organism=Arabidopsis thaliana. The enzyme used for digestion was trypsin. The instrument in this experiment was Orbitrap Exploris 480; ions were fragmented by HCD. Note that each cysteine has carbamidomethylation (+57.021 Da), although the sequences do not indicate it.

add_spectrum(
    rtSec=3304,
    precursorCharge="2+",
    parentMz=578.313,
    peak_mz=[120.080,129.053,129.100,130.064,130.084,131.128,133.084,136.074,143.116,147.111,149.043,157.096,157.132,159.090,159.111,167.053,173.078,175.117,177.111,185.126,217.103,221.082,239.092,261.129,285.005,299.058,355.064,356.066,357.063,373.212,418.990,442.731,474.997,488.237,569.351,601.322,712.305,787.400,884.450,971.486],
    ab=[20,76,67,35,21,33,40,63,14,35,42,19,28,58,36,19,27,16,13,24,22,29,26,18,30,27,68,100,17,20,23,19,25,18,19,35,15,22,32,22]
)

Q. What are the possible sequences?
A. {"LASPWLDTPR": "secure"}

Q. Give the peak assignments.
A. 175.117 y1, 373.212 y3, 488.237 y4, 601.322 y5, 787.400 y6, 442.731 y7 2+, 971.486 y8, 185.126 b2, 884.450 b8, 157.132 a2, 159.090 imm W

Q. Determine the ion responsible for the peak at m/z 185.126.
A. That peak, m/z 185.126, is b2: the first 2 residues (LA), charge 1+.

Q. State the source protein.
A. Pre-mRNA-splicing factor ATP-dependent RNA helicase DEAH7 (CUV, F4K2E9), residues 244 to 253; it is shared, with other genes numbering 3.

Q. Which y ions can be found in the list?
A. y1, y3, y4, y5, y6, y7 and y8.

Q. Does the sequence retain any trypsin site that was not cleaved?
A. No missed cleavages.